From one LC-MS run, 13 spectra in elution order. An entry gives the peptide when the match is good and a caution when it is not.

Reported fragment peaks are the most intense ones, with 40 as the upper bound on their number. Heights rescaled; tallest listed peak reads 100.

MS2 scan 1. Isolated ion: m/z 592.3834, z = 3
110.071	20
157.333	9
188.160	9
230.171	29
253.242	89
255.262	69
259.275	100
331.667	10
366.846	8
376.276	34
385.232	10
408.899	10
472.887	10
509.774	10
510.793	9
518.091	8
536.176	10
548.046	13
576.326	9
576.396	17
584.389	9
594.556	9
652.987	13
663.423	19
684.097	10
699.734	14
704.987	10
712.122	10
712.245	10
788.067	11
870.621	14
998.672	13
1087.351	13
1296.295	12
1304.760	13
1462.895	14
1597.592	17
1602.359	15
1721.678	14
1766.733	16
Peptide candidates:
  [TMT6plex]-K[TMT6plex]AVIQNSTVK[TMT6plex]	90%
Monoisotopic mass: 1774.1285 Da
Stretches of unproven order: K1-I4, T8-V9
Ion assignments:
376.28 y1
576.40 y3
663.42 y4
870.62 b4
998.67 b5
230.17 tag ion

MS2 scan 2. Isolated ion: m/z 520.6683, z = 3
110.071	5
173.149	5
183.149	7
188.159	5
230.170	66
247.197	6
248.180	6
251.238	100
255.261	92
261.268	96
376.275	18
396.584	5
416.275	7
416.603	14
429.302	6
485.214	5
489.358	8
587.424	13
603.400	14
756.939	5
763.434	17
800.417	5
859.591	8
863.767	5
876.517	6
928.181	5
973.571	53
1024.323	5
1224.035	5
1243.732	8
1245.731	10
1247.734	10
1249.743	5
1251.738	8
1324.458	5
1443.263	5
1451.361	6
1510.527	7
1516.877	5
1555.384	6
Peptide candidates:
  [TMT6plex]-K[TMT6plex]PIC[Carbamidomethyl]NLK[TMT6plex]	99%
Monoisotopic mass: 1558.9838 Da
Stretches of unproven order: none
Ion assignments:
376.28 y1
489.36 y2
603.40 y3
763.43 y4
876.52 y5
973.57 y6
587.42 b1
230.17 tag ion

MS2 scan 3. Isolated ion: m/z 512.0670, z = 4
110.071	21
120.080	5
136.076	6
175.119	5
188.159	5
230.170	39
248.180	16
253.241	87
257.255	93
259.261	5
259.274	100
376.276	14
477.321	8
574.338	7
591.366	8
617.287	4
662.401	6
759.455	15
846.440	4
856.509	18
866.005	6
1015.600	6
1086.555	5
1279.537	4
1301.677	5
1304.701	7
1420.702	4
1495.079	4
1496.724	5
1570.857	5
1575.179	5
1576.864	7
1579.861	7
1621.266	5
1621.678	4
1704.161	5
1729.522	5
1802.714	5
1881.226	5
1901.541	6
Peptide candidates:
  [TMT6plex]-K[TMT6plex]FELGRPPANTK[TMT6plex]	90%
Monoisotopic mass: 2044.2402 Da
Stretches of unproven order: K1-R6
Ion assignments:
376.28 y1
477.32 y2
591.37 y3
662.40 y4
759.46 y5
856.51 y6
574.34 y3-NH3
120.08 immonium F
230.17 tag ion

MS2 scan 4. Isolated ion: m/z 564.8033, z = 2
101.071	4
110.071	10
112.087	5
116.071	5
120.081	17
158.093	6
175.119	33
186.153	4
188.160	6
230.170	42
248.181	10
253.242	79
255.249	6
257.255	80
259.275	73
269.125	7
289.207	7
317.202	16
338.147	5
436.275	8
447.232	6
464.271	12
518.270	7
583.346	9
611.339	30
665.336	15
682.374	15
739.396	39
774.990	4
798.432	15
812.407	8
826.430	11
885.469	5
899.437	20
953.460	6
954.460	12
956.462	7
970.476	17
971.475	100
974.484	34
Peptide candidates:
  [TMT6plex]-SFFAGSQR	99%
Monoisotopic mass: 1127.5926 Da
Stretches of unproven order: none
Ion assignments:
175.12 y1
447.23 y4
518.27 y5
665.34 y6
812.41 y7
317.20 b1
464.27 b2
611.34 b3
682.37 b4
739.40 b5
826.43 b6
158.09 y1-NH3
289.21 a1
436.28 a2
583.35 a3
798.43 a6
101.07 immonium Q
112.09 immonium R-NH3
120.08 immonium F
230.17 tag ion

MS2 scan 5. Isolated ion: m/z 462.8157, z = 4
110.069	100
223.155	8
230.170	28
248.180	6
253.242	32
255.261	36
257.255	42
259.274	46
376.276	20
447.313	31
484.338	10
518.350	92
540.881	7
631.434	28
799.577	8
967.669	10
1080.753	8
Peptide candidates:
  [TMT6plex]-VK[TMT6plex]LPALHIAAK[TMT6plex]	99%
Monoisotopic mass: 1847.2329 Da
Stretches of unproven order: V1-L3, P4-A5
Ion assignments:
376.28 y1
447.31 y2
518.35 y3
631.43 y4
799.58 b3
967.67 b5
484.34 b5^2+
1080.75 b6
540.88 b6^2+
110.07 immonium H
230.17 tag ion

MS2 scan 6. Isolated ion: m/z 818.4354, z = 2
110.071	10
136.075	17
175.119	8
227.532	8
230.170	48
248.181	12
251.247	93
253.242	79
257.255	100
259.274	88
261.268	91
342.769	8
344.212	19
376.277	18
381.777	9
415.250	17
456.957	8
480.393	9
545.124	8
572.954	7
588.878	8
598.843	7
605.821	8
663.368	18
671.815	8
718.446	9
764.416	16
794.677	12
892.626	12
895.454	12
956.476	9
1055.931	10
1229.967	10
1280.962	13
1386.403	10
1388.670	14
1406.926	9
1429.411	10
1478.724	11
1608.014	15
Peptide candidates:
  [TMT6plex]-NAFTTMAYMK[TMT6plex]	90%
Monoisotopic mass: 1634.8566 Da
Stretches of unproven order: F3-T4, A7-M9
Ion assignments:
376.28 y1
344.21 b1
415.25 b2
663.37 b4
764.42 b5
895.45 b6
956.48 y6-NH3
136.08 immonium Y
230.17 tag ion

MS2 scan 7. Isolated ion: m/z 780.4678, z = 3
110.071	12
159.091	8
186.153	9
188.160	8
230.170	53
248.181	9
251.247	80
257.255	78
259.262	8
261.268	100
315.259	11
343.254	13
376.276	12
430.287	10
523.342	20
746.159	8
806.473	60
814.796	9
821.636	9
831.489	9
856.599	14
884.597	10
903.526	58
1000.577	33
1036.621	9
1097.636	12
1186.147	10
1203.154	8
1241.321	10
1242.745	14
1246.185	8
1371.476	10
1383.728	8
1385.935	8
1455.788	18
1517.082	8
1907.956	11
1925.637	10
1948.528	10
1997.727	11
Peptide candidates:
  [TMT6plex]-LSPK[TMT6plex]PFGGPPPPWFK[TMT6plex]	99%
Monoisotopic mass: 2338.3810 Da
Stretches of unproven order: P3-K4, P5-G8, P12-W13
Ion assignments:
376.28 y1
523.34 y2
806.47 y4
903.53 y5
1000.58 y6
1097.64 y7
1455.79 y11
343.25 b1
430.29 b2
884.60 b4
1242.75 b8
315.26 a1
856.60 a4
159.09 immonium W
230.17 tag ion

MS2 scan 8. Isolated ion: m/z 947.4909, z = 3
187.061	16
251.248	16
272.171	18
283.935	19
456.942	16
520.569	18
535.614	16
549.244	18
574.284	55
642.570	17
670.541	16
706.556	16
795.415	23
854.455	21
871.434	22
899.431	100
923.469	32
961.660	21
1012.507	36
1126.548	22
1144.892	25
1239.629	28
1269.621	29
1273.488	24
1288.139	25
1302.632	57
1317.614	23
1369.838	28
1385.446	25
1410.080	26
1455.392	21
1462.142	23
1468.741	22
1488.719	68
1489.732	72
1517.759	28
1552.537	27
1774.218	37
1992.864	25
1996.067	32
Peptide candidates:
  [TMT6plex]-C[Carbamidomethyl]PSPPMINLISVGGQHQGVYGFPR	90%
Monoisotopic mass: 2839.4465 Da
Stretches of unproven order: C1-S3, P4-M6, S11-V12, G13-H16, G18-F22, P23-R24
Ion assignments:
272.17 y2
795.42 y7
923.47 y8
1302.63 y12
1488.72 y14
574.28 b3
899.43 b6
1012.51 b7
1126.55 b8
1239.63 b9
871.43 a6
1489.73 y14 isotope

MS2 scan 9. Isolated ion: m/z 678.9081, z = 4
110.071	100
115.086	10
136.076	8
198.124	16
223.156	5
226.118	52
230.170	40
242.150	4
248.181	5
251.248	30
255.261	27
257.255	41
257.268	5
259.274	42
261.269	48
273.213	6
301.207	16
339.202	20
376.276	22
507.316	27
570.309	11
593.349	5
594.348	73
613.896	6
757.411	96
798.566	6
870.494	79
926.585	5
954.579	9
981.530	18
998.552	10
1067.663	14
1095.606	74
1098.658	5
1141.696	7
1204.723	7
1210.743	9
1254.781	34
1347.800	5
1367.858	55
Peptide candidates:
  [TMT6plex]-APGDK[TMT6plex]LTLLHIPQLYSMK[TMT6plex]	99%
Monoisotopic mass: 2711.6017 Da
Stretches of unproven order: P2-D4, K5-T7, H10-I11
Ion assignments:
376.28 y1
507.32 y2
594.35 y3
757.41 y4
870.49 y5
998.55 y6
1095.61 y7
301.21 b1
570.31 b4
1141.70 b7
1254.78 b8
1367.86 b9
981.53 y6-NH3
273.21 a1
198.12 internal PQ-CO
226.12 internal PQ
242.15 internal QL
339.20 internal IPQ
110.07 immonium H
136.08 immonium Y
230.17 tag ion

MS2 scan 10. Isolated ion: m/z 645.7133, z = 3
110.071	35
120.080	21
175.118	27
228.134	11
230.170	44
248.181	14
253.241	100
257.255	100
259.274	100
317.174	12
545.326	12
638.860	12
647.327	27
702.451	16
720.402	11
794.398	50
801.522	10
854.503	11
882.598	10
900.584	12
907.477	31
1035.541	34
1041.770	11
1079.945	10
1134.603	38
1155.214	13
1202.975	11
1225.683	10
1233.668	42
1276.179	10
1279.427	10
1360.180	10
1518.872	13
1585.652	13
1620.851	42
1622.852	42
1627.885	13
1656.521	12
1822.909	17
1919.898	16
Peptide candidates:
  [TMT6plex]-K[TMT6plex]DVVQIFNNMLR	99%
Monoisotopic mass: 1934.1177 Da
Stretches of unproven order: K1-D2, N8-L11
Ion assignments:
175.12 y1
647.33 y5
794.40 y6
907.48 y7
1035.54 y8
1134.60 y9
1233.67 y10
702.45 b2
801.52 b3
900.58 b4
120.08 immonium F
230.17 tag ion

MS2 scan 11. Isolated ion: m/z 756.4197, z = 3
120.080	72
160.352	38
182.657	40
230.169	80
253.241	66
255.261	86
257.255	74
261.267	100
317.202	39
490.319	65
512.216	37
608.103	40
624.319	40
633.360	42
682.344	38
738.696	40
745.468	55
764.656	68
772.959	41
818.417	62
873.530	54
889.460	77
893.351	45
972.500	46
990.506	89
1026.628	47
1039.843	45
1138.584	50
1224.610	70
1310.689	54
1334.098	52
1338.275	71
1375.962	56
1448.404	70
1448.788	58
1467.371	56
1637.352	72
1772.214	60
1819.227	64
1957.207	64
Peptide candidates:
  [TMT6plex]-SPAFADATFSAVQAALNK[TMT6plex]	90%
Monoisotopic mass: 2266.2363 Da
Stretches of unproven order: P2-D6, F9-S10, A11-V12, A14-L16, N17-K18
Ion assignments:
490.32 y2
745.47 y5
873.53 y6
317.20 b1
818.42 b6
889.46 b7
990.51 b8
1224.61 b10
1026.63 y8-NH3
972.50 b8-H2O
120.08 immonium F
230.17 tag ion

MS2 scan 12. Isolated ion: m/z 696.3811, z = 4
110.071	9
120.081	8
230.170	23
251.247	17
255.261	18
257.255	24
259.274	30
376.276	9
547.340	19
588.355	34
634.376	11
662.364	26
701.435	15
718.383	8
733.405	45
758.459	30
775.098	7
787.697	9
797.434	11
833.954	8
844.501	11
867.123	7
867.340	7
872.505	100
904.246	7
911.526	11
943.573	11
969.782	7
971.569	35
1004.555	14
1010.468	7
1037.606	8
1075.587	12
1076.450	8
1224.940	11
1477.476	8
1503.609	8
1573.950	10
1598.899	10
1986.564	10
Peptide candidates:
  [TMT6plex]-YVAAYLLASLGGNANPSASDLEK[TMT6plex]	60%
  something unlisted	40%
Ion assignments:
376.28 y1
1075.59 y8
634.38 b4
797.43 b5
230.17 tag ion

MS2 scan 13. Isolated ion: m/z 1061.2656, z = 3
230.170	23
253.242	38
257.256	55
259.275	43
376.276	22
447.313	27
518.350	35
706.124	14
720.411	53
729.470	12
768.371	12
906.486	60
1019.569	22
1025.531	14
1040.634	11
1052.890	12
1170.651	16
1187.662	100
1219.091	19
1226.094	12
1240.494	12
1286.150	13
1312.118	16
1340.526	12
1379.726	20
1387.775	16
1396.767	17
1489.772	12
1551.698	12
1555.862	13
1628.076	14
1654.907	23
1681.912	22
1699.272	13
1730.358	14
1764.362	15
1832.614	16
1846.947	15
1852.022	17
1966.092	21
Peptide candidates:
  [TMT6plex]-GQSVIRPSDINWVLTVPAIWSDAAK[TMT6plex]	90%
Monoisotopic mass: 3180.7701 Da
Stretches of unproven order: G1-N11, W12-V13, T15-V16, P17-A18, S21-D22
Ion assignments:
376.28 y1
447.31 y2
518.35 y3
720.41 y5
906.49 y6
1019.57 y7
1187.66 y9
1387.78 y11
1396.77 b11
1681.91 b13
230.17 tag ion

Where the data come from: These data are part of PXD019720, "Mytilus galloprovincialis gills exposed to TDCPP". The sample was taken from Mytilus galloprovincialis. Conditions of this sample: run type: fraction series; material: gills; mixed conditions: control, solvent control (acetone) and TDCPP 10 µg/L at 7 and 28 days; extract: high pH reversed-phase peptide fraction; fraction: fraction 8. Digest: trypsin. Acquired on LTQ Orbitrap Elite.